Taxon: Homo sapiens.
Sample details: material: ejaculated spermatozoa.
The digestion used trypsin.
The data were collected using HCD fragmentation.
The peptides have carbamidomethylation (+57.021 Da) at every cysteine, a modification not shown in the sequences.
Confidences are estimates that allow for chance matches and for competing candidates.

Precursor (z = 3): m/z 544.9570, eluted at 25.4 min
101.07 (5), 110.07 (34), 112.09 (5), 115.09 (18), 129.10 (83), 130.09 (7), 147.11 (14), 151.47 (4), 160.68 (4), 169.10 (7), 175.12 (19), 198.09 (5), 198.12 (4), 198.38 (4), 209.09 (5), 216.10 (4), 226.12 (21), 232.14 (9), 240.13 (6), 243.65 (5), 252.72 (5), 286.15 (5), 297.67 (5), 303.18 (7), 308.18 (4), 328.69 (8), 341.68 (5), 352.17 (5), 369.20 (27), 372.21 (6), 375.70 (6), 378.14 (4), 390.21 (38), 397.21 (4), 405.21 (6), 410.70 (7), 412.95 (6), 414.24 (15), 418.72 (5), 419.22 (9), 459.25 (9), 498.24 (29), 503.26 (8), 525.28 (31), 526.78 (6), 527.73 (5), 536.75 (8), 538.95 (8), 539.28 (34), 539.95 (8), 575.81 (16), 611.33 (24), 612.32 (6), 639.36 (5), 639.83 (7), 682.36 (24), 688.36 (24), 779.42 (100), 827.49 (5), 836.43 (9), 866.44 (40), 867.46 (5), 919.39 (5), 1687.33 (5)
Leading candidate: REKPQQSPAIEHGR
Match confidence: 99%
Runners-up: none in contention
Elemental formula: C68H113N25O22
Theoretical neutral mass: 1631.8492 Da
Precursor error: -0.0 ppm
From protein: Myeloid leukemia factor 1 (MLF1, P58340)
Order taken from the database: R1-E2, P4-Q5
Annotated peaks:
101.07 5 imm Q
110.07 34 imm H
112.09 5 imm R-NH3
115.09 18 none
129.10 83 none
130.09 7 none
147.11 14 none
151.47 4 none
160.68 4 none
169.10 7 int. PA
175.12 19 y1
198.09 5 int. QS-H2O
198.12 4 int. PQ-CO
198.38 4 none
209.09 5 none
216.10 4 int. QS
226.12 21 int. PQ
232.14 9 y2
240.13 6 none
243.65 5 none
252.72 5 none
286.15 5 b2
297.67 5 none
303.18 7 none
308.18 4 none
328.69 8 none
341.68 5 y6++
352.17 5 y3-NH3
369.20 27 y3
372.21 6 none
375.70 6 b6-NH3++
378.14 4 none
390.21 38 y7++
397.21 4 none
405.21 6 none
410.70 7 none
412.95 6 none
414.24 15 b3
418.72 5 b7-H2O++
419.22 9 b7-NH3++
459.25 9 none
498.24 29 y4
503.26 8 b9-NH3++
525.28 31 none
526.78 6 none
527.73 5 none
536.75 8 none
538.95 8 prec-H2O+++
539.28 34 prec-NH3+++
539.95 8 none
575.81 16 none
611.33 24 y5
612.32 6 none
639.36 5 b5
639.83 7 none
682.36 24 y6
688.36 24 none
779.42 100 y7
827.49 5 none
836.43 9 b7-H2O
866.44 40 y8
867.46 5 none
919.39 5 none
1687.33 5 none